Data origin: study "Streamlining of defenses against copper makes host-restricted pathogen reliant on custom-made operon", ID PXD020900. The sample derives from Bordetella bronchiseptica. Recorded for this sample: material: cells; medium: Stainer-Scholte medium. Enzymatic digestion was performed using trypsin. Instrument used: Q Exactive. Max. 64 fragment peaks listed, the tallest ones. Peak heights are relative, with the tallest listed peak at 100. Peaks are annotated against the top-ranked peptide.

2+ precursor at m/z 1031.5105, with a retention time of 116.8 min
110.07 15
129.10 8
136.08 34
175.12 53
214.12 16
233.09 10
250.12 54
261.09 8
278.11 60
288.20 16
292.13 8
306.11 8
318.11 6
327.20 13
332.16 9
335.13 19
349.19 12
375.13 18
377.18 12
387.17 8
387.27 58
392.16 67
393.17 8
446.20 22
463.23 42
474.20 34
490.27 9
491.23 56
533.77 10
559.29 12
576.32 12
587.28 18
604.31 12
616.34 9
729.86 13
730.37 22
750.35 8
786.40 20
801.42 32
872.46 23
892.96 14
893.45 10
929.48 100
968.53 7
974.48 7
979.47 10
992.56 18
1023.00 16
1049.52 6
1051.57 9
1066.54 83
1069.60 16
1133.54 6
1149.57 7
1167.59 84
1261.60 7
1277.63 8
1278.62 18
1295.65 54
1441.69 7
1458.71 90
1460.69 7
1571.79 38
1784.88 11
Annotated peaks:
Imm-H: 110.07
Imm-Y: 136.08
y1: 175.12
internal GGV: 214.12
a2: 250.12
b2-NH3: 261.09
b2: 278.11
y2: 288.20
internal YQ: 292.13
b3-NH3: 318.11
internal GGVI: 327.20
b3: 335.13
b4-NH3: 375.13
internal YGGV: 377.18
y3: 387.27
b4: 392.16
a5: 463.23
b5-NH3: 474.20
b5: 491.23
y10++: 533.77
a6: 576.32
b6-NH3: 587.28
b6: 604.31
y5: 616.34
y13++: 729.86
b7-NH3: 750.35
y14++: 786.40
y7: 801.42
y8: 872.46
y17++: 892.96
y9: 929.48
y18++: 974.48
precursor-NH3++: 1023.00
y10-NH3: 1049.52
y10: 1066.54
b10: 1133.54
y11-H2O: 1149.57
y11: 1167.59
b12: 1261.60
y12-H2O: 1277.63
y12-NH3: 1278.62
y12: 1295.65
y13-NH3: 1441.69
y13: 1458.71
y14: 1571.79
Putative peptide: NYGGVIYQTHGAANNDVLR 99%
Modified residues: none
Elemental formula: C89H136N28O29
Monoisotopic mass: 2061.0028 Da
Intensity explained: 86%
Cleavages seen: 16 of 18
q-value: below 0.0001
Source protein: Oligopeptide ABC transporter, oligopeptide-binding protein (L490_3575, A0ABR4RJC3)
Measured neutral mass: 2061.006 Da
Order taken from the database: A13-N14, N15-D16